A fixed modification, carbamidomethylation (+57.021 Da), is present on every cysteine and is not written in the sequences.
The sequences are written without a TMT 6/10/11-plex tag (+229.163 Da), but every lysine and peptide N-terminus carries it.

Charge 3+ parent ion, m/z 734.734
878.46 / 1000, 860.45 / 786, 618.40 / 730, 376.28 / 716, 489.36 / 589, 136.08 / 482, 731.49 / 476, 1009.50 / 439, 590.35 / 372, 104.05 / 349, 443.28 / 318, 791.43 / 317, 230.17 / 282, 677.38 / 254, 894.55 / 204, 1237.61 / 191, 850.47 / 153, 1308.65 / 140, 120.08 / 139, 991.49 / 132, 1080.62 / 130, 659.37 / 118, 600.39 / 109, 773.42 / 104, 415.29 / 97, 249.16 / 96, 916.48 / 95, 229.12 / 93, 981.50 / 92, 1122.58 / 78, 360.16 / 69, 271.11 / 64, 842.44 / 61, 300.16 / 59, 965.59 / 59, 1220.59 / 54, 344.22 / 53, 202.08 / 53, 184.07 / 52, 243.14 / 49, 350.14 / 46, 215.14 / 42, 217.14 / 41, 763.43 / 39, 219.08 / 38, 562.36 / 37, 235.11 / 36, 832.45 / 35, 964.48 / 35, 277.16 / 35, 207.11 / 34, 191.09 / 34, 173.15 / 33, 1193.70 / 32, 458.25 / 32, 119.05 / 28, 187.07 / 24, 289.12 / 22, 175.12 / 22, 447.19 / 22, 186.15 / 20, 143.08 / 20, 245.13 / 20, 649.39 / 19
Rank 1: GGVFSNSMIDAYIELK
Probability correct: 0.99
Theoretical neutral mass: 2201.1808 Da
Bonds covered: 14 of 15
Source protein: Glutamine synthetase (glnA1, Q0K990)
Location: 434-449
Species: Cupriavidus necator
Interpreted peaks:
878.46 / 1000 = b7+, 860.45 / 786 = b7-H2O+, 618.40 / 730 = y3+, 376.28 / 716 = y1+, 489.36 / 589 = y2+, 136.08 / 482 = imm. Y, 731.49 / 476 = y4+, 1009.50 / 439 = b8+, 590.35 / 372 = b4+, 104.05 / 349 = imm. M, 443.28 / 318 = b3+, 791.43 / 317 = b6+, 230.17 / 282 = tag ion, 677.38 / 254 = b5+, 894.55 / 204 = y5+, 1237.61 / 191 = b10+, 850.47 / 153 = a7+, 1308.65 / 140 = b11+, 120.08 / 139 = imm. F, 991.49 / 132 = b8-H2O+, 1080.62 / 130 = y7+, 659.37 / 118 = b5-H2O+, 600.39 / 109 = y3-H2O+, 773.42 / 104 = b6-H2O+, 415.29 / 97 = a3+, 249.16 / 96 = int YI-CO, 916.48 / 95 = unassigned, 229.12 / 93 = int ID, 981.50 / 92 = a8+, 1122.58 / 78 = b9+, 360.16 / 69 = int MID, 271.11 / 64 = int SNS-H2O, 842.44 / 61 = unassigned, 300.16 / 59 = int IDA, 965.59 / 59 = y6+, 1220.59 / 54 = b10-NH3+, 344.22 / 53 = b2+, 202.08 / 53 = int SN, 184.07 / 52 = int SN-H2O, 243.14 / 49 = int IE, 350.14 / 46 = int DAY, 215.14 / 42 = int IE-CO, 217.14 / 41 = int MI-CO, 763.43 / 39 = a6+, 219.08 / 38 = int SM, 562.36 / 37 = a4+, 235.11 / 36 = int FS, 832.45 / 35 = unassigned, 964.48 / 35 = unassigned, 277.16 / 35 = int YI, 207.11 / 34 = int FS-CO, 191.09 / 34 = int SM-CO, 173.15 / 33 = unassigned, 1193.70 / 32 = y8+, 458.25 / 32 = unassigned, 119.05 / 28 = unassigned, 187.07 / 24 = int DA, 289.12 / 22 = int SNS, 175.12 / 22 = unassigned, 447.19 / 22 = int SMID, 186.15 / 20 = unassigned, 143.08 / 20 = unassigned, 245.13 / 20 = int MI, 649.39 / 19 = a5+

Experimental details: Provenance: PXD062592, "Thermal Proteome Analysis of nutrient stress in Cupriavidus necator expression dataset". Taxon: Cupriavidus necator H16. The sample: strain: H16; material: cells. The digesting enzyme was trypsin. What were the spectra measured on? Q Exactive. Fragments with a clear isotope pattern were recalculated as singly charged ions.